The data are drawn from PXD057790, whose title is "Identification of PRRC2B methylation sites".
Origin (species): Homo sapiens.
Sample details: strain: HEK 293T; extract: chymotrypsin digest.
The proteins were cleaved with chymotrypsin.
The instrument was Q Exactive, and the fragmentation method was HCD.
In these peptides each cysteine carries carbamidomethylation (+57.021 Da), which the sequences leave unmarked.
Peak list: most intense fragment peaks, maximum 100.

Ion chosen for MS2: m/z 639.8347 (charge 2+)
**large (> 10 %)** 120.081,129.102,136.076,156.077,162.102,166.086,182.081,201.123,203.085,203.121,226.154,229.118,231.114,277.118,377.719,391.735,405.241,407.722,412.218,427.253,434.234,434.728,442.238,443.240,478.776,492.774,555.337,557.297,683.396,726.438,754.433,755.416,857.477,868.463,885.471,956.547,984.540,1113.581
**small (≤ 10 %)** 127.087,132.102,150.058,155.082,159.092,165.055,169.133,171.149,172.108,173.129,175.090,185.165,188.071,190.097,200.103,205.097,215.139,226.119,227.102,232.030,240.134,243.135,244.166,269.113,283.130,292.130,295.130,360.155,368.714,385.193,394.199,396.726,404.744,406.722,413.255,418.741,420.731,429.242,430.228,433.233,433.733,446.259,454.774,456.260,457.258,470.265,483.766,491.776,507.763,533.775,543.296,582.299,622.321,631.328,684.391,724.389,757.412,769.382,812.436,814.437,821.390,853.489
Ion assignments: y1 +F at 166.09, y2 +E at 295.13, y3 +V at 394.20, b5 at 555.34, b6 +Q at 683.40, b7 +A at 754.43, b7^2+ at 377.72, b8 +M at 885.47, b8^2+ at 443.24, b9 +V at 984.54, b9^2+ at 492.77, b10 +E at 1113.58, b10^2+ at 557.30, y2-H2O at 277.12, b7-H2O^2+ at 368.71, b8-H2O^2+ at 434.23, b8-NH3^2+ at 434.73, b9-H2O^2+ at 483.77, a7 at 726.44, a8 at 857.48, a9 at 956.55, prec-NH3^2+ at 631.33, imm(F) at 120.08
Plausible peptides:
1) RKNGVQAMVEF [confident]
Cleavages seen: 6 of 10
Protein: Heterogeneous nuclear ribonucleoprotein L (HNRNPL, P14866)
Measured neutral mass: 1277.655 Da
Order not shown by the fragments: R1-V5